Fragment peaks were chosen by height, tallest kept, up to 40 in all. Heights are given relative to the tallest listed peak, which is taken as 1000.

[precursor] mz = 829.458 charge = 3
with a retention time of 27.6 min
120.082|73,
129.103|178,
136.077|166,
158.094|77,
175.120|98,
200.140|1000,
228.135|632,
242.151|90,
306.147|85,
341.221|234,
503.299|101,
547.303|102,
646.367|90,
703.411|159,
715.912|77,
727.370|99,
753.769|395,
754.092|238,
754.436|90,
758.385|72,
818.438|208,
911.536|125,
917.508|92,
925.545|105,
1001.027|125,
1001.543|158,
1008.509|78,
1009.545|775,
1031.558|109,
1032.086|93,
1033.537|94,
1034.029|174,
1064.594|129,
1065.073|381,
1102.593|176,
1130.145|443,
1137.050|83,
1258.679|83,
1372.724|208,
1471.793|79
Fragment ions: y1 +R = 175.120, y5 = 503.299, y7 +TV = 703.411, y8 +D = 818.438, y9 +V = 917.508, y10 +N = 1031.558, y11 +A = 1102.593, y13 +GV = 1258.679, y14 +N = 1372.724, y15 +V = 1471.793, y20^2+ = 1009.545, b2 +NI = 228.135, b3 +I = 341.221, y1-17 = 158.094, y20-17^2+ = 1001.027, y21-17^2+ = 1065.073, a2 = 200.140, internal IQ = 242.151, internal PALQH = 547.303, internal PALQHV = 646.367
Call: NIIQPALQHVNGVANVDTVGGLTR
Estimated confidence: high
PTMs: none | Molecular formula: C107H180N34O34 | Calculated mass: 2485.3401 Da | Intensity explained: 62% | Protein: Acriflavin resistance protein (DEACI_0233, A0A8S0XUN3) | Protein positions: 158-181 | Protein's organism: Acididesulfobacillus acetoxydans | Precursor neutral mass: 2485.352 Da

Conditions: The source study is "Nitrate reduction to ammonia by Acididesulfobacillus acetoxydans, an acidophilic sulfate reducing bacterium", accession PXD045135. This one is from Acididesulfobacillus acetoxydans. Conditions of this sample: strain: DSM 29876; material: cells; medium: anoxic basal medium with glycerol and yeast extract; time: mid-exponential phase; treatment: nitrate as electron acceptor (20 mM nitrate). The enzyme used for digestion was trypsin. MS2 spectra: HCD, acquired on Orbitrap Exploris 480.